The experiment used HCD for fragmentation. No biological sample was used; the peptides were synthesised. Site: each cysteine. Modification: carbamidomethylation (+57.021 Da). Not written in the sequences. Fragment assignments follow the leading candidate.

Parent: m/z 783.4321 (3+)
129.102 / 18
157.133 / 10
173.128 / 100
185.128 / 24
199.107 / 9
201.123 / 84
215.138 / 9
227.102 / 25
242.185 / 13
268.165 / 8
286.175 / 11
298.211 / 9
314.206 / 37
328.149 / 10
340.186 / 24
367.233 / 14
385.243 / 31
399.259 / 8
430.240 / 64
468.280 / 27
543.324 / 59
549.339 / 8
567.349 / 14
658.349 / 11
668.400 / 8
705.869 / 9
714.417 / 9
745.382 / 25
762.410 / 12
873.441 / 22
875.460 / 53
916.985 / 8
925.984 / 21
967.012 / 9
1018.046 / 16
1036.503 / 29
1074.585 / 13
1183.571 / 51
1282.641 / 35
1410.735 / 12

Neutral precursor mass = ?
2347.274 Da, i.e. (m/z − 1.00728) × 3.

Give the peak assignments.
157.13,int IA-CO
173.13,a2
185.13,int IA
199.11,int TP
201.12,b2
215.14,int LT
227.10,int PE
242.19,int LK
268.17,int ALT-H2O
286.18,int ALT
298.21,int IAL
314.21,b3
328.15,int TPE
340.19,int PEL
367.23,b4-H2O
385.24,b4
399.26,int IALT
430.24,y4
468.28,int PELK
543.32,y5
567.35,int PELKV
658.35,y6
705.87,y12++
714.42,int PELKVF
745.38,y7
762.41,y13++
873.44,y8
875.46,y15++
916.99,y16-H2O++
925.98,y16++
1018.05,y18++
1036.50,y9
1074.59,y19++
1183.57,y10
1282.64,y11
1410.74,y12

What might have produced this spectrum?
TVIALTPELKVFYQSDIPTGR
Reliability: 99%

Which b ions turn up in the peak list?
b2, b3 and b4.